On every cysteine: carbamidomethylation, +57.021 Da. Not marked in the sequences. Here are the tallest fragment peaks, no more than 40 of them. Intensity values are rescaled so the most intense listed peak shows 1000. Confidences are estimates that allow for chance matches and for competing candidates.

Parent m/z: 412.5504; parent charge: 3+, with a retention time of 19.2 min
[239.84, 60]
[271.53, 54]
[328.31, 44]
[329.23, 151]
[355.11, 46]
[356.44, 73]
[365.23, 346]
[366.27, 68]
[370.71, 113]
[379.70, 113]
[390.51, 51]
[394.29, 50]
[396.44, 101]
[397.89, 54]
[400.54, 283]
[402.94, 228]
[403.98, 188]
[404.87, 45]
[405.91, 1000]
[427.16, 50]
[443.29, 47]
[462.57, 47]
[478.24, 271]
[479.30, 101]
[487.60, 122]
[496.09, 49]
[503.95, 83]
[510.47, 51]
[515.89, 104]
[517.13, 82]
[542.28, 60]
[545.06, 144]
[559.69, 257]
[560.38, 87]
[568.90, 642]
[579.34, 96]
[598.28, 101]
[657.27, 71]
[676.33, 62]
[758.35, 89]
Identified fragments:
* 239.84 = y4 2+
* 329.23 = b7 2+
* 365.23 = y3
* 366.27 = y3 isotope
* 370.71 = b8-H2O 2+
* 379.70 = b8 2+ or y11 3+
* 478.24 = y4
* 479.30 = y4 isotope
* 542.28 = b6
* 568.90 = y11 2+
* 579.34 = y5
* 657.27 = b7
* 676.33 = y6-H2O
* 758.35 = b8
Putative peptide: VGRGGDDTLFAK
Conf.: 99%
Formula: C53H86N16O18 | Explained intensity: 39% | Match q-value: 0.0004 | Specificity: one end was not made by the enzyme | Residues the ladder does not order: G2-D6, F10-K12

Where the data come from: Biological source: Bacillus subtilis subsp. subtilis str. 168. Recorded for this sample: strain: 168 trp+; material: cells (intracellular proteins); extract: Lys-C digest; method: LTQ Orbitrap Elite, CID. These are CID spectra. The fragment scans are low resolution (about ±0.5 m/z).